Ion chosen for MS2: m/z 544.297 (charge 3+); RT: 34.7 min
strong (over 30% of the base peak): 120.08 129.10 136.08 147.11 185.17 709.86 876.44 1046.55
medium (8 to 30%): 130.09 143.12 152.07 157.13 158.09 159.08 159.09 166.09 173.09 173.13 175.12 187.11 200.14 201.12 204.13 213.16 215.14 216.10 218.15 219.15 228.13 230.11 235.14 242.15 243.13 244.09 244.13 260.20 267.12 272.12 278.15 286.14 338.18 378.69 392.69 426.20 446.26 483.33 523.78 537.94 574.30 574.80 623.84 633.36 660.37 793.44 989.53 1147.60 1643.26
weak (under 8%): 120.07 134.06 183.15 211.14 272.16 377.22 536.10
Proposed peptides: {"VIGDVTGLSEDLREK": "99%"}
Bonds covered: 8 of 14 | Taxon: Anaerostipes caccae
Annotated peaks: [(147.11, "y1"), (660.37, "y5"), (876.44, "y7"), (989.53, "y8"), (1046.55, "y9"), (523.78, "y9(2+)"), (1147.60, "y10"), (574.30, "y10(2+)"), (623.84, "y11(2+)"), (709.86, "y13(2+)"), (213.16, "b2"), (129.10, "y1-H2O"), (130.09, "y1-NH3"), (185.17, "a2"), (272.12, "internal-GDV"), (272.16, "internal-TGL"), (286.14, "internal-IGD")]

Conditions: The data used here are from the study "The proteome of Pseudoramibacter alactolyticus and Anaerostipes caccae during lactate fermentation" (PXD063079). Organisms in this study: Anaerostipes caccae and Pseudoramibacter alactolyticus. Conditions of this sample: material: cells; time: mid-exponential phase. The sample was digested using trypsin. How were the spectra acquired? On Q Exactive, using HCD.